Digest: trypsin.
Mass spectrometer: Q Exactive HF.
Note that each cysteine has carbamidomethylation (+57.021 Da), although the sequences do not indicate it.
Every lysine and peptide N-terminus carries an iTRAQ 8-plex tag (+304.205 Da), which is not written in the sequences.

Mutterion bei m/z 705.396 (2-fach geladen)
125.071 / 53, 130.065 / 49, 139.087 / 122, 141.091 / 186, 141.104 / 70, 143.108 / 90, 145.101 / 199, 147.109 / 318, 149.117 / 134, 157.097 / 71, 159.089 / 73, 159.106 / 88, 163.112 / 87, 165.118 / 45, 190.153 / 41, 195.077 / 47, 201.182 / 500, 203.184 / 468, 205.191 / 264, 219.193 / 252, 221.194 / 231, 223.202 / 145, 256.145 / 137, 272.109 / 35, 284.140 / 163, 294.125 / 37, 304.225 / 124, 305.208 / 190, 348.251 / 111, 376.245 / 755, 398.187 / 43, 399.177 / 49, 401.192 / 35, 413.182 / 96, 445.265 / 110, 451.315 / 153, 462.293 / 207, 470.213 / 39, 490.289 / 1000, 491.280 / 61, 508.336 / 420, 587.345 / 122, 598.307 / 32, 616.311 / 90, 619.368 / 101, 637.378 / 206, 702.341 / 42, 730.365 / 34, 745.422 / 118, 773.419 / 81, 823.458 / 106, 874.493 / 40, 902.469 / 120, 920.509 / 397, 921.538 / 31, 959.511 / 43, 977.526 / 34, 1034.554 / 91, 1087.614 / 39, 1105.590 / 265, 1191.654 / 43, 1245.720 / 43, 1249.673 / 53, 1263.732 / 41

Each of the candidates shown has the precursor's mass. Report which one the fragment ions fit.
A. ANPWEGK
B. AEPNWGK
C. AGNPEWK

Result: A, ANPWEGK.

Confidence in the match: probable, 90%
Explained peaks:
ion	m/z
Imm-W	159.089
int(PW-CO)	256.145
int(PW)	284.140
intact tag	305.208
a1	348.251
b1	376.245
int(PWE)	413.182
y1	451.315
a2	462.293
b2	490.289
y2	508.336
b3	587.345
y3-H2O	619.368
y3	637.378
a4	745.422
b4	773.419
y4	823.458
b5	902.469
y5	920.509
y6	1034.554